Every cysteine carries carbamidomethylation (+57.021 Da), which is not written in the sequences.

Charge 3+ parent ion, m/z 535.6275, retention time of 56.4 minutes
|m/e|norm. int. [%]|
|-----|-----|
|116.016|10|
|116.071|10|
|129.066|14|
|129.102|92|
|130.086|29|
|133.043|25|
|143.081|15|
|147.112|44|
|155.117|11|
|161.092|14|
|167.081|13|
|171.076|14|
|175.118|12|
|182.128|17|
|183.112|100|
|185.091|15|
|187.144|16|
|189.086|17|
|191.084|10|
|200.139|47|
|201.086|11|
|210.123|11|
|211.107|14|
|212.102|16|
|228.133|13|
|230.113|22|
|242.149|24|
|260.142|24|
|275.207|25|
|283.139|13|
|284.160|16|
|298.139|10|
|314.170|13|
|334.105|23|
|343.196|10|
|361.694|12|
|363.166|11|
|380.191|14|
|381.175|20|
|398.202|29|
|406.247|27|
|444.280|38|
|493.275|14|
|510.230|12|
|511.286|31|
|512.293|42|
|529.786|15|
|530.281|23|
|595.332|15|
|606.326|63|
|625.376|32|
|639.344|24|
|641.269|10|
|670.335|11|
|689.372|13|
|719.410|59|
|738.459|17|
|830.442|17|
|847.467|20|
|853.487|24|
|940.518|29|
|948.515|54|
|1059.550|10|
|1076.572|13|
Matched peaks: 147.112 y1 +K | 275.207 y2 +K | 406.247 y3 +M | 606.326 y5 +AE | 719.410 y6 +L | 847.467 y7 +Q | 948.515 y8 +T | 1076.572 y9 +Q | 595.332 y10++ +L | 689.372 y12++ +ST | 228.133 b2 +QV | 129.102 y1-H2O | 130.086 y1-NH3 | 830.442 y7-NH3 | 1059.550 y9-NH3 | 529.786 y9-H2O++ | 530.281 y9-NH3++ | 210.123 b2-H2O | 211.107 b2-NH3 | 298.139 b3-NH3 | 398.202 b4-H2O | 511.286 b5-H2O | 639.344 b6-H2O | 200.139 a2 | 161.092 internal ST-CO | 171.076 internal ST-H2O | 189.086 internal ST | 201.086 internal AE | 212.102 internal QT-H2O | 230.113 internal QT | 242.149 internal LQ | 260.142 internal MK | 314.170 internal LAE | 343.196 internal TLQ
Likeliest peptide: QVSTLQTQLAEMKK
P(correct): 0.99
Could also be: nothing close
Modified residues: none
Chemical formula: C68H121N19O23S
Intensity explained: 59%
Another precursor seems to contribute: MSDLLSIHR (2+), giving 175.118 y1 | 334.105 b3 | 512.293 y4 | 625.376 y5 | 738.459 y6 | 853.487 y7 | 940.518 y8

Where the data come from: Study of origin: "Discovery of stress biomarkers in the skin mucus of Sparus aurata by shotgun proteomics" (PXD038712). Derived from Sparus aurata. Sample details: material: skin mucus; treatment: hypoxia. The digest was prepared with trypsin. Instrument | Q Exactive.